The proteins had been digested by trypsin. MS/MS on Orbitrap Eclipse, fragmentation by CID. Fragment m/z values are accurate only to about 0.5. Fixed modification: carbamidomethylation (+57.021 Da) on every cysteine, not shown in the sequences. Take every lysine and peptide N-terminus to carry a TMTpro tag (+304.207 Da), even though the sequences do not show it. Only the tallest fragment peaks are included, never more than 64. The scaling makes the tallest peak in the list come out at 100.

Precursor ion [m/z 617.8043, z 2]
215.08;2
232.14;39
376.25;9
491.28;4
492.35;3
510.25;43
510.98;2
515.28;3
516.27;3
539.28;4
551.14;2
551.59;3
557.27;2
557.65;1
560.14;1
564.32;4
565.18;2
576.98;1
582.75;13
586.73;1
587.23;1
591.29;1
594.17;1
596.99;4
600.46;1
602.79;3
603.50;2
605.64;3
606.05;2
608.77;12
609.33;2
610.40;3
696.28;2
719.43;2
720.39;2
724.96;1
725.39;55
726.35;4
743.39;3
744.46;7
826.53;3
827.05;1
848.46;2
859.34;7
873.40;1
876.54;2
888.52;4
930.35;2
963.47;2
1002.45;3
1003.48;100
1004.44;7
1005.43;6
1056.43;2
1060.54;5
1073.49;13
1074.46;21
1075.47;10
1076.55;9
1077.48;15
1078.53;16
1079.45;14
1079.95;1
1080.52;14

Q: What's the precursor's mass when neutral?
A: The calculation (m/z − 1.00728) × 2 returns 1233.594 Da.

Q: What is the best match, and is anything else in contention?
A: AYADYDGR - 0.99

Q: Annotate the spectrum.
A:
mz,ion
215.08,y2-NH3
232.14,y2
376.25,b1
510.25,y4
539.28,b2
608.77,p-H2O++
610.40,b3
725.39,b4
726.35,b4 M+1
859.34,y7
888.52,b5
1003.48,b6
1004.44,b6 M+1
1060.54,b7